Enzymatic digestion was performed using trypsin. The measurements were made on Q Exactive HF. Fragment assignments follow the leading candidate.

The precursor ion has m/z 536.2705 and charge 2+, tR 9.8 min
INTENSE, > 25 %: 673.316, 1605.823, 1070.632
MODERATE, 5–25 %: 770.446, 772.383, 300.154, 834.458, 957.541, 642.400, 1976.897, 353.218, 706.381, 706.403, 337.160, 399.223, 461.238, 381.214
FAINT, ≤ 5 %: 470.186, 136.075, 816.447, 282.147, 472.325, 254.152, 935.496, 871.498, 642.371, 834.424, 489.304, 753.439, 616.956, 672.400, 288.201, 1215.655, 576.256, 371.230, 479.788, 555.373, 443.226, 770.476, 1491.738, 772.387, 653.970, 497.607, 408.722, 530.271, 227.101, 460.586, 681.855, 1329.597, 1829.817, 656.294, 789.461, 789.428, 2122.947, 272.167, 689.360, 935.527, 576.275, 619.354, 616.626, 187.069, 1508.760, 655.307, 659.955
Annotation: y6+ at 673.32, y7+ at 772.38, b3+ at 300.15, y6++ at 337.16, b4+ at 399.22, y4+ at 461.24, b4-H2O+ at 381.21, internal PDEQ at 470.19, b3-H2O+ at 282.15, y5+ at 576.26, a4+ at 371.23, y4-H2O+ at 443.23, y6-NH3+ at 656.29, b2+ at 187.07, y6-H2O+ at 655.31
Best candidate: EGIVPDEQGK
Estimated probability: 99%
Modified residues: none
Monoisotopic mass: 1070.5244 Da
Error: +1.9 ppm
Matched intensity: 36%
Backbone bonds with an ion: 5 of 9
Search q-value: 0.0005
Order not fixed by the main ion series: E1-G2, E7-K10